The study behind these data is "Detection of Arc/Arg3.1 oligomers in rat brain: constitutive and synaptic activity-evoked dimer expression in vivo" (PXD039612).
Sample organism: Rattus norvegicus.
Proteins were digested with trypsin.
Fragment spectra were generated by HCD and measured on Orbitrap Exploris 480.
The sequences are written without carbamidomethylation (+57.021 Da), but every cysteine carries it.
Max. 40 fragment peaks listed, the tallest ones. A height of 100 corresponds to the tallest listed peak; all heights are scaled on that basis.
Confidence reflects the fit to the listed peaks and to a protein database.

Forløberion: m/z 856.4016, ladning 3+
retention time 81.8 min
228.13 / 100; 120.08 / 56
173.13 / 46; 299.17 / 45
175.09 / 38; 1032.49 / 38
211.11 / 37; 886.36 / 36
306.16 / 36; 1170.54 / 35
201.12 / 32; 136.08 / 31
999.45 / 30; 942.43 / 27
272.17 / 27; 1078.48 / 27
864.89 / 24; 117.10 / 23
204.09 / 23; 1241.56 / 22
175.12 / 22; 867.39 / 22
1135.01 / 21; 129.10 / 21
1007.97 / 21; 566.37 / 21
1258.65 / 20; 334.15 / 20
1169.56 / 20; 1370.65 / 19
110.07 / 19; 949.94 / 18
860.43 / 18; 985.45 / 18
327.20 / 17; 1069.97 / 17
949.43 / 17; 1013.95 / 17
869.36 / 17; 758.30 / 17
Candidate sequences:
1) VQALEEANNDLENKIQDW(+31.99)YDK - 85%
2) something unlisted - 15%
Modified residues: dioxidation on W18 | Formula: C110H167N29O42 | Precursor error: +0.2 ppm | Explained intensity: 44% | Backbone bonds with an ion: 10 of 20 | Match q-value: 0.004 | Neutral mass: 2566.183 Da
Peak labels:
228.13 / 100 = b2; 120.08 / 56 = unknown
173.13 / 46 = unknown; 299.17 / 45 = b3
175.09 / 38 = unknown; 1032.49 / 38 = unknown
211.11 / 37 = b2-NH3; 886.36 / 36 = y6
306.16 / 36 = unknown; 1170.54 / 35 = y19^2
201.12 / 32 = unknown; 136.08 / 31 = immonium Y
999.45 / 30 = y7; 942.43 / 27 = unknown
272.17 / 27 = unknown; 1078.48 / 27 = y17^2
864.89 / 24 = unknown; 117.10 / 23 = unknown
204.09 / 23 = unknown; 1241.56 / 22 = y9
175.12 / 22 = unknown; 867.39 / 22 = unknown
1135.01 / 21 = y18^2; 129.10 / 21 = y1-H2O
1007.97 / 21 = unknown; 566.37 / 21 = unknown
1258.65 / 20 = unknown; 334.15 / 20 = unknown
1169.56 / 20 = unknown; 1370.65 / 19 = y10
110.07 / 19 = unknown; 949.94 / 18 = unknown
860.43 / 18 = unknown; 985.45 / 18 = unknown
327.20 / 17 = unknown; 1069.97 / 17 = y17-NH3^2
949.43 / 17 = y15^2; 1013.95 / 17 = y16^2
869.36 / 17 = unknown; 758.30 / 17 = y5